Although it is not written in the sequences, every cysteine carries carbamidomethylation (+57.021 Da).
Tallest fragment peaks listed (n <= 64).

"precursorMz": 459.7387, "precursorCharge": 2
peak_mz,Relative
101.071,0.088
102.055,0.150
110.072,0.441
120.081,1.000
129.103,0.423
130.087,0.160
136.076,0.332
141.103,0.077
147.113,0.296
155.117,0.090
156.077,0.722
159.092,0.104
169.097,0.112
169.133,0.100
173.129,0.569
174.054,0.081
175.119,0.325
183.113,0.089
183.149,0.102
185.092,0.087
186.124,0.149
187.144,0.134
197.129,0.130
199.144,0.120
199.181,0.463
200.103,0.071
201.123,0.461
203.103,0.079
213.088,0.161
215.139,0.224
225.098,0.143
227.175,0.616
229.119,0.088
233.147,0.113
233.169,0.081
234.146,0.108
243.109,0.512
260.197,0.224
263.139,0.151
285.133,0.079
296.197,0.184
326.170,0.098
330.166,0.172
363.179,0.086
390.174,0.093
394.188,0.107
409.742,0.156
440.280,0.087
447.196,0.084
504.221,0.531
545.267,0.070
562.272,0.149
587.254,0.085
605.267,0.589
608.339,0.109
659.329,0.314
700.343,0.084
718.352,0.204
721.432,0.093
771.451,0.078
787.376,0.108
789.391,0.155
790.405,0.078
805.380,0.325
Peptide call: LSLTGGFSH
Match probability: 99%
Modified residues: none
Elemental formula: C41H63N11O13
Precursor error: +2.4 ppm
Share of listed intensity explained: 51%
Bond coverage: 8 of 8
Cleavage: one end was not made by the enzyme
Residues whose order the peaks leave open: none
Explained peaks:
mz,ion
110.072,imm(H)
120.081,imm(F)
156.077,y1
173.129,a2
183.113,b2-H2O
187.144,int(LT-CO)
197.129,int(LT-H2O)
201.123,b2
215.139,int(LT)
225.098,y2-H2O
243.109,y2
296.197,b3-H2O
390.174,y3
394.188,y8-H2O²⁺
447.196,y4
504.221,y5
587.254,y6-H2O
605.267,y6
700.343,y7-H2O
718.352,y7
787.376,y8-H2O
805.380,y8

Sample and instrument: The protease here was trypsin. The data were collected using HCD fragmentation.